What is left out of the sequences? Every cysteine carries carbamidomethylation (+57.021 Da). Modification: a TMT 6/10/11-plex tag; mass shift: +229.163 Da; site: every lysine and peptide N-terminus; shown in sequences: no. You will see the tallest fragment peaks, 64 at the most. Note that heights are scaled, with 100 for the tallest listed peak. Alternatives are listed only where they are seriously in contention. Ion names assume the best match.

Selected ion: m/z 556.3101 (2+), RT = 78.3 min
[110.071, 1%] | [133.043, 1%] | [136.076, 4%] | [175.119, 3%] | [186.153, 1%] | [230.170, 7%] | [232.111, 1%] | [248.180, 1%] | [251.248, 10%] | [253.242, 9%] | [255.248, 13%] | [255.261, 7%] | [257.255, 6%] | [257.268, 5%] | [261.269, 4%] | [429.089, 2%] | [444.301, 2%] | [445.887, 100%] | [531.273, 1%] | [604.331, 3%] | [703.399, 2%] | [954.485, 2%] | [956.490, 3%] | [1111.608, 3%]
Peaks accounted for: imm(C(cam)) 133.043, imm(Y) 136.076, y1 175.119, tag ion 230.170, b2 444.301, b3 604.331, b4 703.399, prec 1111.608
Ranked matches: {"TICVAYR": "85%", "TLCVAYR": "5%"}
Formula: C46[13C]4H83N12[15N]O13S; Precursor mass error: -0.2 ppm; Precursor neutral mass: 1110.606 Da; Residues whose order the peaks leave open: T1-I2, A5-Y6

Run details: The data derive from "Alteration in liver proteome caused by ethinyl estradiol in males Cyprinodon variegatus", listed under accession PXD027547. The sample was taken from Cyprinodon variegatus. Sample conditions: run type: fraction series; material: liver; sex: male; TMT mix: 5 ethinyl estradiol 100 ng/L pools and 5 solvent control (DMSO) pools; time: 7 days exposure. Peptides were generated by digestion with trypsin. Instrument of acquisition: LTQ Orbitrap Elite.